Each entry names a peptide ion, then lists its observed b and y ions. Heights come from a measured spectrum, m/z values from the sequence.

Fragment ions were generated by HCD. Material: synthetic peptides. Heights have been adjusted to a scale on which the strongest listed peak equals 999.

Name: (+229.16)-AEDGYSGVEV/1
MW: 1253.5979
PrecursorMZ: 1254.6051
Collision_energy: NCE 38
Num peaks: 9
301.207 360 b1
430.250 250 b2
545.277 999 b3
602.298 400 b4
765.362 340 b5
852.394 200 b6
909.415 450 b7
1008.484 100 b8
1137.526 50 b9

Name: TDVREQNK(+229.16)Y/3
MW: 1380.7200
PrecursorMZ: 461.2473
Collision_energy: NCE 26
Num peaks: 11
182.081 160 y1
217.082 180 b2
365.180 30 b6 2+
422.201 20 b7 2+
533.796 150 y6 2+
539.339 140 y2
583.330 999 y7 2+
600.830 390 b8 2+
640.843 539 y8 2+
653.382 80 y3
729.353 70 b6

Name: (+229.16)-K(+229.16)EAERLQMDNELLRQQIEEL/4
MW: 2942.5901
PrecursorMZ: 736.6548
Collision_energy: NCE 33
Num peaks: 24
132.102 562 y1
261.145 125 y2
294.218 62 b1 2+
358.739 62 b2 2+
520.625 749 b9 3+
558.640 125 b10 3+
587.428 62 b1
601.654 375 b11 3+
639.349 624 b12 3+
657.401 125 b7 2+
692.875 62 y11 2+
722.921 62 b8 2+
729.077 250 b14 3+
771.763 125 b15 3+
780.434 187 b9 2+
814.449 937 b16 3+
837.456 125 b10 2+
852.144 312 b17 3+
895.158 999 b18 3+
901.977 187 b11 2+
938.172 562 b19 3+
958.519 125 b12 2+
1028.573 125 y8
1384.743 62 y11

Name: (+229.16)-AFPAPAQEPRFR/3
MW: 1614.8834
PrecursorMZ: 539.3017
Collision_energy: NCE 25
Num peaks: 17
175.119 110 y1
288.174 999 y4 2+
301.207 110 b1
322.187 20 y2
352.696 20 y5 2+
416.725 30 y6 2+
448.276 210 b2
500.770 170 y8 2+
575.341 70 y4
584.815 160 y10 2+
616.366 290 b4
658.349 90 y11 2+
721.393 70 b11 2+
903.480 10 y7
912.514 10 b7
1000.532 20 y8
1041.557 160 b8

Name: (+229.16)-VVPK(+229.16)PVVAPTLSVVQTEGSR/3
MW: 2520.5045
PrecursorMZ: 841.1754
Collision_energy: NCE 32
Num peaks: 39
175.119 50 y1
319.172 120 y3
329.239 240 b1
428.307 330 b2
441.812 320 b4 2+
448.215 10 y4
490.339 20 b5 2+
539.873 490 b6 2+
549.263 30 y5
589.407 799 b7 2+
624.926 999 b8 2+
637.341 60 y12 2+
672.859 30 y13 2+
673.452 20 b9 2+
677.321 50 y6
723.976 100 b10 2+
776.390 80 y7
780.518 90 b11 2+
820.454 40 y16 2+
824.034 100 b12 2+
873.568 50 b13 2+
875.458 50 y8
882.618 30 b4
923.103 50 b14 2+
962.490 100 y9
987.132 10 b15 2+
999.083 10 y17 2+
1037.656 10 b16 2+
1047.610 220 y18 2+
1075.574 40 y10
1097.144 90 y19 2+
1102.177 10 b17 2+
1176.622 30 y11
1177.807 20 b7
1248.844 30 b8
1273.675 260 y12
1344.712 120 y13
1443.780 50 y14
1639.901 30 y16

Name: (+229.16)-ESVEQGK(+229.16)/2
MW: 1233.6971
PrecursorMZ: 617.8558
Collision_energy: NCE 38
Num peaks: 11
359.213 999 b1
376.276 480 y1
433.297 779 y2
446.245 809 b2
545.313 619 b3
561.356 869 y3
674.356 989 b4
690.398 899 y4
789.467 360 y5
802.414 420 b5
876.499 849 y6